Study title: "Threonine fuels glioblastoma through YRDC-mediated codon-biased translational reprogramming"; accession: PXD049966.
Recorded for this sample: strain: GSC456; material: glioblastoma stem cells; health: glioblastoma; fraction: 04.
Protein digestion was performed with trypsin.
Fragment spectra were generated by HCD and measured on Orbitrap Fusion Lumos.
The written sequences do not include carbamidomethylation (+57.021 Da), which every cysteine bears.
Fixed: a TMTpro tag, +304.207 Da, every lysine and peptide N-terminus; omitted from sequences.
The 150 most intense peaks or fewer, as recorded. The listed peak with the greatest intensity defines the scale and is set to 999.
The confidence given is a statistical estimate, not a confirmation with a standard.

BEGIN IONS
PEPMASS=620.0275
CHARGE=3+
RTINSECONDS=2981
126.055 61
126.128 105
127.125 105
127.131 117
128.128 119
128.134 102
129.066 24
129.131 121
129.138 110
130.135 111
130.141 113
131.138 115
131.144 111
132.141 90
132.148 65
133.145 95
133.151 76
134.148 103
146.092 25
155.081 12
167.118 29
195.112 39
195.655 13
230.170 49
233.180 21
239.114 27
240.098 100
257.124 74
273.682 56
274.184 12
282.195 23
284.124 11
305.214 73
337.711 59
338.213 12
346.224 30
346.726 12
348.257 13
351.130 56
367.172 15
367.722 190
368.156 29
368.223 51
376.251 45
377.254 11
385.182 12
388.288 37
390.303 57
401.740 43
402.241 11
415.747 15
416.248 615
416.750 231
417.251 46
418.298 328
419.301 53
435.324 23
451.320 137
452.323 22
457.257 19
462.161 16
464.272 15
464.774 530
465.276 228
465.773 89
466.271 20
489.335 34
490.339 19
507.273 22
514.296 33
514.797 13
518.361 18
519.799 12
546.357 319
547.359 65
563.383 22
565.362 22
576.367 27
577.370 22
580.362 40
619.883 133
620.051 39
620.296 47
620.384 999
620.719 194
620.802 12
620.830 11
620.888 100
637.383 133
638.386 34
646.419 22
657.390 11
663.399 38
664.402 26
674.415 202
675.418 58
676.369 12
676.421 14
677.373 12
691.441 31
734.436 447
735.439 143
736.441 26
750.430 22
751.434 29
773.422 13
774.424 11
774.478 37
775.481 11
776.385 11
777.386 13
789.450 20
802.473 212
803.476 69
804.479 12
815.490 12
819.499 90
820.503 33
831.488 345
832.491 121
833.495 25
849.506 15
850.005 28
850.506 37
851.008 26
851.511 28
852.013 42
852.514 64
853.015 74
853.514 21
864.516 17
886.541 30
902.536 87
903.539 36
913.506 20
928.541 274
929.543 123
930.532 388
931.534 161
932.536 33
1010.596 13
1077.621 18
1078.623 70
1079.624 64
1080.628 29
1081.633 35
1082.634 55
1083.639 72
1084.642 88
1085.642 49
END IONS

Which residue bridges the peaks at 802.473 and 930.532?
The gap equals 128.059 and corresponds to glutamine (Q), which has a residue mass of 128.059.

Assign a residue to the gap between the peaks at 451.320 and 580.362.
The peaks are 129.042 apart, matching glutamate (E) with residue mass 129.043.

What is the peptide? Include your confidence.
IQQQQPPPGEK, near certain, 99%

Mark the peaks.
reporter (126.13), reporter (127.13), reporter (127.13), reporter (128.13), reporter (128.13), reporter (129.13), reporter (129.14), reporter (130.14), reporter (130.14), reporter (131.14), reporter (131.14), reporter (132.14), reporter (132.15), reporter (133.15), reporter (133.15), reporter (134.15), internal PG (155.08), internal PP-28 (167.12), internal PP (195.11), internal QQ (257.12), internal PGE (284.12), intact tag (305.21), y4^2 (367.72), y4^2 M+1 (368.22), internal QQQ (385.18), a1 (390.30), y5^2 (416.25), y5^2 M+1 (416.75), y5^2 M+2 (417.25), b1 (418.30), b1 M+1 (419.30), y1 (451.32), y1 M+1 (452.32), y6^2 (464.77), y6^2 M+1 (465.28), y6^2 M+2 (465.77), y6^2 M+3 (466.27), a2 (518.36), y7-18^2 (519.80), b2 (546.36), b2 M+1 (547.36), y2 (580.36), y3 (637.38), y3 M+1 (638.39), a3 (646.42), b3-17 (657.39), b3 (674.42), b3 M+1 (675.42), b3 M+2 (676.42), y4 (734.44), y4 M+1 (735.44), y4 M+2 (736.44), a4 (774.48), a4 M+1 (775.48), b4 (802.47), b4 M+1 (803.48), b4 M+2 (804.48), y5 (831.49), y5 M+1 (832.49), y5 M+2 (833.50), a5 (902.54), a5 M+1 (903.54), b5-17 (913.51), y6 (928.54), y6 M+1 (929.54), b5 (930.53), b5 M+1 (931.53), b5 M+2 (932.54)